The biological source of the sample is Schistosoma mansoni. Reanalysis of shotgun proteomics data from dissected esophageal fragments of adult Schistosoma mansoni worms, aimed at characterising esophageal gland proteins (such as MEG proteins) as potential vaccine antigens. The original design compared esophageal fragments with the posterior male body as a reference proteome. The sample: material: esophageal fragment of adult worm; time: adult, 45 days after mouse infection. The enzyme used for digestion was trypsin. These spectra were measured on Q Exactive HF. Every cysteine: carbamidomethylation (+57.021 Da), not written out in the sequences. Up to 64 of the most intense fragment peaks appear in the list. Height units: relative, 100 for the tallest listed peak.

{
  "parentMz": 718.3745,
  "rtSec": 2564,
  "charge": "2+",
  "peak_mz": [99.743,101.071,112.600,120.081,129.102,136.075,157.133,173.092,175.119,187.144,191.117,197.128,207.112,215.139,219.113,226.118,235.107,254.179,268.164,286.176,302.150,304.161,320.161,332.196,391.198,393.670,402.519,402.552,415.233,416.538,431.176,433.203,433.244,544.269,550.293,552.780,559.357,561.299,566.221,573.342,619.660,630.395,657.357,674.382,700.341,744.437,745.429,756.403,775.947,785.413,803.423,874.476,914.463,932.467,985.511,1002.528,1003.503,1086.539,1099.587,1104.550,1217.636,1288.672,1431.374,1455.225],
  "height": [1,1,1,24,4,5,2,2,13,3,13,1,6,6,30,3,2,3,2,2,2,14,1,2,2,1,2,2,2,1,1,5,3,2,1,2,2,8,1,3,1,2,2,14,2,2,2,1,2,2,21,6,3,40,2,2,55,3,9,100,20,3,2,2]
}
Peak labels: 175.119 [y1 +R], 304.161 [y2 +E], 433.203 [y3 +E], 561.299 [y4 +K], 674.382 [y5 +L], 803.423 [y6 +E], 932.467 [y7 +E], 1003.503 [y8 +A], 1104.550 [y9 +T], 552.780 [y9++], 1217.636 [y10 +I], 1288.672 [y11 +A], 219.113 [b2 +FA], 332.196 [b3 +I], 433.244 [b4 +T], 544.269 [y4-NH3], 657.357 [y5-NH3], 785.413 [y6-H2O], 914.463 [y7-H2O], 1086.539 [y9-H2O], 415.233 [b4-H2O], 191.117 [a2], 173.092 [int TA], 187.144 [int IT-CO], 197.128 [int IT-H2O], 215.139 [int IT], 268.164 [int AIT-H2O], 286.176 [int AIT], 431.176 [int TAEE], 120.081 [imm. F]
Putative peptide: FAITAEELKEER [0.99]
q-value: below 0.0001
Organism: Schistosoma mansoni
Precursor neutral mass: 1434.734 Da
Stretches of unproven order: none